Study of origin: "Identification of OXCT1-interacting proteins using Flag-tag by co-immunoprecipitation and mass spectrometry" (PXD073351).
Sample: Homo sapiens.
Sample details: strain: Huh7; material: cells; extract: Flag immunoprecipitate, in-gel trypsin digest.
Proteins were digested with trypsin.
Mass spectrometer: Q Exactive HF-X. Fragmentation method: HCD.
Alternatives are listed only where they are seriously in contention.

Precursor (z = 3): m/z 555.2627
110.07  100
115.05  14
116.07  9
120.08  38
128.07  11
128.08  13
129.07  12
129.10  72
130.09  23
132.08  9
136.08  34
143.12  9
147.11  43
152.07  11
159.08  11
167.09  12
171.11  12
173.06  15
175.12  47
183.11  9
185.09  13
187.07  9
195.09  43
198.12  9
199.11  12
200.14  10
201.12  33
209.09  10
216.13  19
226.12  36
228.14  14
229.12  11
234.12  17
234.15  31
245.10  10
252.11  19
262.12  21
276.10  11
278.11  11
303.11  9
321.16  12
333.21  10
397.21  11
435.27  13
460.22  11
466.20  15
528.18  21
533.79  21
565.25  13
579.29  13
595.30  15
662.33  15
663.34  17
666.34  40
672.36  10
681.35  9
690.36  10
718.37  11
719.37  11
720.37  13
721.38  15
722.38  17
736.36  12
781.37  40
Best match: HGW[Dioxidation]DINKDAC[Carbamidomethyl]LFR 85% or something unlisted 15%
Monoisotopic mass: 1662.7573 Da | Precursor mass error: +5.4 ppm | Matched intensity: 30% | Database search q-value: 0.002 | Source protein: Interferon regulatory factor 1 (IRF1, P10914) | Taxon: Homo sapiens | Measured neutral mass: 1662.766 Da | Order taken from the database: H1-G2, W3-D4, I5-K7, L11-F12
Assigned peaks: 110.07: Imm-H, 120.08: Imm-F, 167.09: a2, 175.12: y1, 195.09: b2, 435.27: y3, 528.18: b4, 595.30: y4, 666.34: y5, 781.37: y6